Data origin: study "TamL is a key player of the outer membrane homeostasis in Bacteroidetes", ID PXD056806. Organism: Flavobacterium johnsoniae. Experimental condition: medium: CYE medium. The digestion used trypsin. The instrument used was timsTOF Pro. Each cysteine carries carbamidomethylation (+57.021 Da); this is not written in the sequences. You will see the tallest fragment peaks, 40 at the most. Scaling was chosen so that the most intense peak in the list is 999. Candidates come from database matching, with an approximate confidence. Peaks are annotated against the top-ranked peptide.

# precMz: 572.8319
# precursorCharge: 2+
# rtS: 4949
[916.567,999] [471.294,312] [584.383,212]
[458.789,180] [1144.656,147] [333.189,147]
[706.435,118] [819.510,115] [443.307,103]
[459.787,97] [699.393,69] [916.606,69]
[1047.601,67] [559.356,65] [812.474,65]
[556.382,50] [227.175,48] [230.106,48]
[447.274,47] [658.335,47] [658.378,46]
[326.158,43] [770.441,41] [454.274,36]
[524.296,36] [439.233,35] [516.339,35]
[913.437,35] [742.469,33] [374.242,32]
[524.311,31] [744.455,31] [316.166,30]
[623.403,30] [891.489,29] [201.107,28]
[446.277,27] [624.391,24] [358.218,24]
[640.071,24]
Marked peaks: 333.189 y2, 446.277 y3, 559.356 y4, 706.435 y5, 819.510 y6, 916.567 y7, 458.789 y7++, 1047.601 y8, 524.311 y8++, 326.158 b3, 439.233 b4, 699.393 b6, 812.474 b7, 316.166 y2-NH3, 201.107 a2, 1144.656 precursor, 227.175 internal LL, 374.242 internal LFL, 471.294 internal PLFL, 584.383 internal PLFLL
Peptide call: PMPLFLLWK, 0.99
Precursor error: -1.9 ppm
Bond coverage: 7 of 8
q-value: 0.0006